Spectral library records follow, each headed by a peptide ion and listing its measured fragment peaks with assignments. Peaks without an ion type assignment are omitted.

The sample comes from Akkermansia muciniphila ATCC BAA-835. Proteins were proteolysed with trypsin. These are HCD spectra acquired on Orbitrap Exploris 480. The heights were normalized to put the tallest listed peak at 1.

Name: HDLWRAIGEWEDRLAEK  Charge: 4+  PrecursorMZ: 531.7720
102.055 (0.16) [imm(E)]
110.071 (1.00) [imm(H)]
129.102 (0.42) [y1-H2O+]
130.086 (0.34) [y1-NH3+]
147.113 (0.35) [y1+]
159.092 (0.22) [imm(W)]
253.094 (0.27) [b2+]
308.693 (0.12) [y5++]
366.210 (0.25) [y6++]
446.743 (0.09) [b7++]
523.768 (0.08) [y8++]
527.274 (0.07) [parent-H2O++++]
527.525 (0.10) [parent-H2O++++ isotope]
527.775 (0.08) [parent-H2O++++ 2nd isotope]
539.776 (0.29) [b9++]
555.601 (0.15) [b13+++]
593.302 (0.11) [b14+++]
616.800 (0.09) [y10++]
616.977 (0.34) [b15+++]
624.662 (0.23) [y15+++]
632.812 (0.10) [b10++]
659.992 (0.88) [b16+++]
663.007 (0.45) [y16+++]
714.381 (0.08) [y6-NH3+]
731.408 (0.08) [y6+]
860.456 (0.08) [y7+]
Conf.: very strong, 99%